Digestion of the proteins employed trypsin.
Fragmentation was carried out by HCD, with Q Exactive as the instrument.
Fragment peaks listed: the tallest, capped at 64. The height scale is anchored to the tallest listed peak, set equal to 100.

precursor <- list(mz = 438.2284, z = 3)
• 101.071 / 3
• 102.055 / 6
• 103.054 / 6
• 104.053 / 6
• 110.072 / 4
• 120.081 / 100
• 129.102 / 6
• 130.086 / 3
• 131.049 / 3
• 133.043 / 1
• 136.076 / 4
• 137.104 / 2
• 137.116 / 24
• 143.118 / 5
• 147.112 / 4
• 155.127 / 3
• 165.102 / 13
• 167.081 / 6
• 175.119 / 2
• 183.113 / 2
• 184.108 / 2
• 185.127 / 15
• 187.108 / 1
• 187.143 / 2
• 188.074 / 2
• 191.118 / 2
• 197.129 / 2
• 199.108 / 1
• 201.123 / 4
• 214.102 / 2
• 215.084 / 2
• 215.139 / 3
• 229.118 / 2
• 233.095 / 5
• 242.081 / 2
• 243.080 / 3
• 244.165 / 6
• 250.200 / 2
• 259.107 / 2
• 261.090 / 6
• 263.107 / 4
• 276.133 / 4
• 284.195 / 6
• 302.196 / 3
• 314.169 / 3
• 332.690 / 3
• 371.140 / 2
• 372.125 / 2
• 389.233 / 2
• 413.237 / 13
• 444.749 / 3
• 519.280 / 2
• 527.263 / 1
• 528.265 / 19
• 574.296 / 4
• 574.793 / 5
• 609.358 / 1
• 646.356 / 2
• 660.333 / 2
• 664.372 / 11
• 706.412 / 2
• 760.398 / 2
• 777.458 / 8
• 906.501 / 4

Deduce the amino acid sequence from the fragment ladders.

For precursor m/z 438.2284 and charge 3+: neutral mass 1311.663 Da.

y ladder, starting at 19.018 for water plus a proton, read from the C-terminus:
y1 185.127: +166.109 = R(+10.01)
y2 314.169: +129.042 = E
y3 413.237: +99.068 = V
y4 528.265: +115.028 = D
y5 664.372: +136.107 = K(+8.01)
y6 777.458: +113.086 = L/I
y7 906.501: +129.043 = E
Step from the final y ion to the whole peptide (MH+): 406.17 = residues not identified by this step

These singly charged ions give only part of the sequence: [406.17]ELK[+8.0142]DVER[+10.0083]. Any L could be I.

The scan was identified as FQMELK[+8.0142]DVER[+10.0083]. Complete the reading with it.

406.17 Da is FQM, whose residues add up to 406.167.
Calculated mass 1311.661 Da; observed 1311.663 Da.

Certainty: high
What each peak is:
185.13	y1 +R[+10.0083]
314.17	y2 +E
413.24	y3 +V
528.27	y4 +D
664.37	y5 +K[+8.0142]
332.69	y5++
777.46	y6 +L
389.23	y6++
906.50	y7 +E
276.13	b2 +FQ
646.36	y5-H2O
444.75	y7-H2O++
574.30	y9-H2O++
574.79	y9-NH3++
259.11	b2-NH3
201.12	internal VE-CO
229.12	internal VE
233.10	internal ME-CO
243.08	internal ME-H2O
250.20	internal LK[+8.0142]
261.09	internal ME
101.07	immonium Q
102.06	immonium E
104.05	immonium M
120.08	immonium F